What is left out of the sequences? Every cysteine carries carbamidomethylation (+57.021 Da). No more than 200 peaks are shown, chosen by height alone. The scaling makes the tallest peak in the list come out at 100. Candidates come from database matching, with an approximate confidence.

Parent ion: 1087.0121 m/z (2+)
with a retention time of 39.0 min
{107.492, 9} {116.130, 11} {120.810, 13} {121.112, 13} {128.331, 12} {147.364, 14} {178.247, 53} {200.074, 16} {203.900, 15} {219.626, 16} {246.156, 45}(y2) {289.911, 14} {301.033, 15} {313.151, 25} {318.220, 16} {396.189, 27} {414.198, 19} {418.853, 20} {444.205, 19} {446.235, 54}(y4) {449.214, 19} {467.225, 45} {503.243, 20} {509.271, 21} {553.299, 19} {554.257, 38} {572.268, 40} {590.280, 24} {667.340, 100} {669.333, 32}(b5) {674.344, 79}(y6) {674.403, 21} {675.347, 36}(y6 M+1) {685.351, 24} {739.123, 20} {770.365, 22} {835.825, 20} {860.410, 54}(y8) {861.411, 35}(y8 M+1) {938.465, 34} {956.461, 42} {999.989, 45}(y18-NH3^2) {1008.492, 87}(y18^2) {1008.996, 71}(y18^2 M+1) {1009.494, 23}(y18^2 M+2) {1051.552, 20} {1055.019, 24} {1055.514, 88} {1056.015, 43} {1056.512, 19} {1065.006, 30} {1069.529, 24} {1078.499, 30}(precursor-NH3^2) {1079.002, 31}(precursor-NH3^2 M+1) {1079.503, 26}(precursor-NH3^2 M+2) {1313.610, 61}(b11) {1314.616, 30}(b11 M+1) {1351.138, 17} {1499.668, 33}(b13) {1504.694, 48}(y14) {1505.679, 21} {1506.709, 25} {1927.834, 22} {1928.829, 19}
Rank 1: [Acetyl]-DQQVRPSMITDADVEAEAR (very low, 30%); alternatively something else (moderate, 70%)

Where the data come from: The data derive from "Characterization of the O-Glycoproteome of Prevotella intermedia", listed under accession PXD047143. The sample was prepared from Prevotella intermedia ATCC 25611 = DSM 20706. Sample conditions: strain: ATCC 25611. Enzymatic digestion was performed using trypsin. Measurements were performed with Orbitrap Fusion Lumos as the instrument.